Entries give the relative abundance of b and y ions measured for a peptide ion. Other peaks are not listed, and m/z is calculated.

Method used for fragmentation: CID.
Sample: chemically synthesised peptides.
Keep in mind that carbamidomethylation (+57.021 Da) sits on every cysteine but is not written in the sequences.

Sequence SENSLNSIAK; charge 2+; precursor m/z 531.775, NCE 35
[217.082,3601] (b2), [218.150,1300] (y2), [331.125,1000] (b3), [418.266,2500] (y4), [423.738,1600] (y8++), [488.259,300] (y9++),
[645.393,3201] (y6), [732.316,3701] (b7), [845.400,600] (b8), [846.468,10000] (y8), [916.437,600] (b9)

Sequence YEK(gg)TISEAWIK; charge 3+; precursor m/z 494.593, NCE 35
[147.113,200] (y1), [260.197,400] (y2), [293.113,1700] (b2), [318.653,300] (b4++), [323.682,200] (y5++), [367.198,5098] (y6++),
[375.195,3301] (b5++), [418.711,1100] (b6++), [423.740,1000] (y7++), [446.276,1400] (y3), [474.263,1801] (y8++), [483.232,3201] (b7++),
[517.313,3999] (y4), [518.751,1400] (b8++), [535.251,600] (b3), [595.332,3201] (y9++), [611.791,600] (b9++), [636.299,1300] (b4),
[646.356,3201] (y5), [659.854,700] (y10++), [668.333,600] (b10++), [733.388,10000] (y6), [749.383,2700] (b5), [836.415,300] (b6),
[846.472,300] (y7)

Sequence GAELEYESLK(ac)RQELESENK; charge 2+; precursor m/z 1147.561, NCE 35
[371.193,100] (b4), [390.198,300] (y3), [477.230,3401] (y4), [500.235,200] (b5), [581.785,300] (b10++), [606.273,1899] (y5),
[651.836,200] (y10++), [659.836,300] (b11++), [663.298,500] (b6), [708.378,200] (y11++), [719.357,1700] (y6), [723.865,700] (b12++),
[751.894,500] (y12++), [788.386,1200] (b13++), [792.341,1000] (b7), [816.415,400] (y13++), [844.928,800] (b14++), [848.400,1801] (y7),
[879.373,400] (b8), [897.947,3201] (y14++), [909.449,600] (b15++), [952.965,500] (b16++), [962.468,1300] (y15++), [976.458,1100] (y8),
[992.457,1100] (b9), [1017.487,300] (b17++), [1019.010,4800] (y16++), [1074.508,700] (b18++), [1083.532,6099] (y17++), [1132.559,3401] (y9),
[1162.563,400] (b10), [1302.665,2300] (y10), [1318.664,4299] (b11), [1415.749,1700] (y11), [1446.722,2700] (b12), [1502.781,5698] (y12),
[1575.765,7202] (b13), [1631.823,1400] (y13), [1688.849,5698] (b14), [1794.887,1100] (y14), [1817.892,10000] (b15), [1904.924,1500] (b16),
[1923.929,500] (y15)

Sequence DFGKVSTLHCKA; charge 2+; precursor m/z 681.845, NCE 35
[218.150,300] (y2), [263.103,300] (b2), [320.124,200] (b3), [378.181,1400] (y3), [424.729,100] (b8++), [448.219,700] (b4),
[458.239,100] (y8++), [493.259,300] (b9++), [515.240,2200] (y4), [522.287,600] (y9++), [547.287,2000] (b5), [550.798,1899] (y10++),
[573.274,900] (b10++), [624.332,10000] (y11++), [628.324,2700] (y5), [634.320,600] (b6), [637.322,5200] (b11++), [729.371,1100] (y6),
[735.367,300] (b7), [816.403,5298] (y7), [848.451,1100] (b8), [915.472,4199] (y8), [985.510,2400] (b9), [1043.567,200] (y9),
[1100.588,500] (y10), [1145.541,900] (b10)

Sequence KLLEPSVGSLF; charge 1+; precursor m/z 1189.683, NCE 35
[484.313,500] (b4), [522.292,400] (y5), [581.366,200] (b5), [609.324,100] (y6), [668.398,500] (b6), [706.377,10000] (y7),
[767.466,3501] (b7), [824.488,1100] (b8), [835.420,600] (y8), [911.520,1801] (b9), [948.504,300] (y9), [1024.604,8398] (b10),
[1061.588,400] (y10)

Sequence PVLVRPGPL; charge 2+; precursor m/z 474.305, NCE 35
[197.128,3000] (b2), [229.155,400] (y2), [286.176,100] (y3), [310.213,1400] (b3), [383.229,1500] (y4), [409.281,900] (b4),
[539.330,1300] (y5), [565.382,1801] (b5), [638.398,3000] (y6), [751.482,10000] (y7), [850.551,600] (y8)

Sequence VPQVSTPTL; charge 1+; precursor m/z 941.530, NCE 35
[325.187,5210] (b3), [330.202,845] (y3), [424.255,4365] (b4), [431.250,845] (y4), [511.287,1691] (b5), [612.335,10000] (b6),
[617.350,563] (y6), [709.388,563] (b7), [745.409,986] (y7), [810.436,4084] (b8), [842.462,1971] (y8)